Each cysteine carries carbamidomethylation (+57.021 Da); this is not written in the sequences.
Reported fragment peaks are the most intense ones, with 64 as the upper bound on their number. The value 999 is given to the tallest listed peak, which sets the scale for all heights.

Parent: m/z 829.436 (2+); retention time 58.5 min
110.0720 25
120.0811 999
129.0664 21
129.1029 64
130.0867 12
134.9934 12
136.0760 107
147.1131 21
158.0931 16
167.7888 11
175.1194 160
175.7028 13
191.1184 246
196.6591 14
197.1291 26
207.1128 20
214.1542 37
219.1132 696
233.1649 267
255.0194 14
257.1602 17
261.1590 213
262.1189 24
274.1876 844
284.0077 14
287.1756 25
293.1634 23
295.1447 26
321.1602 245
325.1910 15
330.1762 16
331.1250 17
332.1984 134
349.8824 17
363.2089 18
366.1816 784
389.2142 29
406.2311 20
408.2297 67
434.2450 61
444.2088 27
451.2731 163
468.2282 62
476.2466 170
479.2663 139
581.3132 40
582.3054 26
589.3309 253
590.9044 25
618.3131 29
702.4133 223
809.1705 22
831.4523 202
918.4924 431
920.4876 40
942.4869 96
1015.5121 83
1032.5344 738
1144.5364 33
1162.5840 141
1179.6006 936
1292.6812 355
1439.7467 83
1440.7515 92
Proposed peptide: FAFLFNSELLSDVR
Confidence: 99%
Next best: none
Formula: C78H116N18O22; Calculated mass: 1656.8512 Da; Matched intensity: 87%; Bond coverage: 12 of 13; From protein: BTB/POZ domain-containing protein 1 (BTBD1, Q9H0C5); Position in protein: 59-72; Protein's organism: Homo sapiens; Precursor neutral mass: 1656.857 Da
Identified fragments: 120.0811 is imm F | 158.0931 is y1-NH3 | 175.1194 is y1 | 191.1184 is a2 | 219.1132 is b2 | 233.1649 is internal FL-CO | 257.1602 is y2-NH3 | 261.1590 is internal FL | 262.1189 is internal FN | 274.1876 is y2 | 331.1250 is internal NSE | 332.1984 is internal AFL | 366.1816 is b3 | 389.2142 is y3 | 408.2297 is internal FLF | 444.2088 is internal NSEL | 451.2731 is a4 | 476.2466 is y4 | 479.2663 is b4 | 589.3309 is y5 | 702.4133 is y6 | 831.4523 is y7 | 918.4924 is y8 | 1015.5121 is y9-NH3 | 1032.5344 is y9 | 1162.5840 is y10-NH3 | 1179.6006 is y10 | 1292.6812 is y11 | 1439.7467 is y12 | 1440.7515 is y12 iso1

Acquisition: The sample derives from Homo sapiens. Cleavage enzyme: trypsin. How were the ions fragmented? By HCD.